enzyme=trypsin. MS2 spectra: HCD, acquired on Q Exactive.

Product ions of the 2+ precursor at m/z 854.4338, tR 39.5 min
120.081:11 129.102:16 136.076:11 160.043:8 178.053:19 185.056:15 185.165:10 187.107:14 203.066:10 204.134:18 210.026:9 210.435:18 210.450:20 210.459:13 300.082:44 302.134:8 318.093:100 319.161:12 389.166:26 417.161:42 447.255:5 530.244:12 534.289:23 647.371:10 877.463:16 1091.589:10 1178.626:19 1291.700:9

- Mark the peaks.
  y2 204.134
y3 319.161
y4 447.255
y5 534.289
y6 647.371
y8 877.463
y10 1091.589
y11 1178.626
y12 1291.700
b2 203.066
b3 318.093
b4 417.161
b5 530.244
y1-H2O 129.102
y2-NH3 187.107
y3-NH3 302.134
b2-H2O 185.056
b3-H2O 300.082
a4 389.166

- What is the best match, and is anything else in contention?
  1. DSDVLSTLTEISKDGK, 0.99